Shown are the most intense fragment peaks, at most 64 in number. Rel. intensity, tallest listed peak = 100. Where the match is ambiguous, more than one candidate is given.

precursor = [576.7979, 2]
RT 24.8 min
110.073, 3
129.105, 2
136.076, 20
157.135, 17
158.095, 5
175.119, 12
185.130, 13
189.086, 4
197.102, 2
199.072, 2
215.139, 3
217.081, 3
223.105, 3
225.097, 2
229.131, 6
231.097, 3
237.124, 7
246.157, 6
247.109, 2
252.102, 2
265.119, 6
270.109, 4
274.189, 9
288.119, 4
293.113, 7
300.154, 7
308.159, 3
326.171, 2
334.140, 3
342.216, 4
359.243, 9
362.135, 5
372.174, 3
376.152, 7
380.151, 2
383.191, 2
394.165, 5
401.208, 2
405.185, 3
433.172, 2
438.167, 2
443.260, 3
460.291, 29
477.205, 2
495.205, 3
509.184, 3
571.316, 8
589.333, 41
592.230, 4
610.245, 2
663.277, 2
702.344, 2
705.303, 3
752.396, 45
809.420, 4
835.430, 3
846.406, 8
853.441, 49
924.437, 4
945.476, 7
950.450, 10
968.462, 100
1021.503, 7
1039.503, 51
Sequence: LADTYETLAR
P(correct): 99%
Modified residues: none | Calculated mass: 1151.5823 Da | Mass error: -0.9 ppm | Explained intensity: 84% | Protein match: Gamma-glutamyltranspeptidase 1 (G1TLQ2) | Residues: 212-221 | Organism: Oryctolagus cuniculus | Measured neutral mass: 1151.581 Da | Order taken from the database: none
Matched peaks:
- 968.462: y8
- 1039.503: y9
- 853.441: y7
- 752.396: y6
- 589.333: y5
- 460.291: y4
- 136.076: immonium Y
- 157.135: a2
- 185.130: b2
- 175.119: y1
- 950.450: y8-18
- 359.243: y3
- 571.316: y5-18
- 1021.503: y9-18
- 300.154: b3
- 293.113: internal YE
- 237.124: internal TY-28
- 376.152: internal TYE-18
- 246.157: y2
- 229.131: y2-17
- 265.119: internal TY
- 394.165: internal TYE
- 158.095: y1-17
- 342.216: y3-17
- 270.109: internal ADT-18
- 288.119: internal ADT
- 189.086: internal DT-28
- 835.430: y7-18
- 217.081: internal DT
- 215.139: internal TL
- 443.260: y4-17
- 231.097: internal ET
- 247.109: internal TY-18
- 383.191: b4-18
- 401.208: b4
- 199.072: internal DT-18

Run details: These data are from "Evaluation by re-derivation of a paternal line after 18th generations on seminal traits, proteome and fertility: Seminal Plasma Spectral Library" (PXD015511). Sample organism: Oryctolagus cuniculus. Experimental condition: strain: paternal line R; material: seminal plasma; extract: 1D SDS-PAGE gel slices, in-gel trypsin digest. Digestion was done with trypsin. The instrument in this experiment was TripleTOF 5600.